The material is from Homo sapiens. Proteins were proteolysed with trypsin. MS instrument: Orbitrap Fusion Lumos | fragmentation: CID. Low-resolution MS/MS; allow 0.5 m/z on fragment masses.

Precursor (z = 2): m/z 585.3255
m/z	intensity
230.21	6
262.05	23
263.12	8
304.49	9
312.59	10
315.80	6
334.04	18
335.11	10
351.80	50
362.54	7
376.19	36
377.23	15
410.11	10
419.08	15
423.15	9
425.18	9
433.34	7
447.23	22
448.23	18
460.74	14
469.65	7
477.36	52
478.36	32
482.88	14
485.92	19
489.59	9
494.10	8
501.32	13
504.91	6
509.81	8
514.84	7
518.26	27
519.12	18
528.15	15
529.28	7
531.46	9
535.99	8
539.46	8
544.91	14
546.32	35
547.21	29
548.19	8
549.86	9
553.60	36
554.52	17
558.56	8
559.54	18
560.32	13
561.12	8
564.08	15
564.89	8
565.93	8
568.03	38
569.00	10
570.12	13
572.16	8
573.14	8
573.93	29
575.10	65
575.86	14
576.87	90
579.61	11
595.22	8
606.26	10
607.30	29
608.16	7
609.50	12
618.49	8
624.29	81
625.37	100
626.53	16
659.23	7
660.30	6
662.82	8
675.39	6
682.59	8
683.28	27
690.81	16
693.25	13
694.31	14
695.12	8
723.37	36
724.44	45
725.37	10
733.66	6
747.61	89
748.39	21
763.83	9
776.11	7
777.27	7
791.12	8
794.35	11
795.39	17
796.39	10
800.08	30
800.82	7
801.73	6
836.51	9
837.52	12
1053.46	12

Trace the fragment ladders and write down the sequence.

The uncharged mass of the precursor at m/z 585.3255 (2+) is 1168.636 Da.

We read the y series from the C-terminus, starting from water plus a proton (19.018):
y1 376.19: +357.17 = K(+229.16)
y2 477.36: +101.17 = T
y3 624.29: +146.93 = maybe F, or M(+15.99)
y4 723.37: +99.08 = V
y5 836.51: +113.14 = L/I
Delta mass, final y ion to intact peptide (MH+): 333.13 = a gap consistent with F + W, or M(+15.99) + W

b series, reading in from the N-terminus, initial value a proton (1.007):
b(n) 334.04: +333.03 = a gap consistent with F + W, or M(+15.99) + W
b(n) 447.23: +113.19 = L/I
b(n) 546.32: +99.09 = V
b(n) 693.25: +146.93 = maybe F, or M(+15.99)
b(n) 794.35: +101.10 = T
Subtract the last b ion from the whole peptide (MH+, less water): 357.28 = K(+229.16)

Putting the steps together: [gap 333.03]LV[gap 146.93]TK[+229.1629]. This is not a full sequence. I and L are not distinguished.

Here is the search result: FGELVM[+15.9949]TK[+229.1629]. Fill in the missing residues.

333.03: FGE, 333.132 by calculation
146.93: M[+15.9949], 147.035 by calculation
Calculated mass 1168.636 Da; observed 1168.636 Da.

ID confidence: 0.99
Peak assignments: 334.04 is b3+, 376.19 is y1+, 447.23 is b4+, 477.36 is y2+, 528.15 is b5-H2O+, 529.28 is b5-H2O+ isotope, 546.32 is b5+, 606.26 is y3-H2O+, 607.30 is y3-NH3+, 608.16 is y3-NH3+ isotope, 624.29 is y3+, 675.39 is b6-H2O+, 693.25 is b6+, 723.37 is y4+, 794.35 is b7+, 836.51 is y5+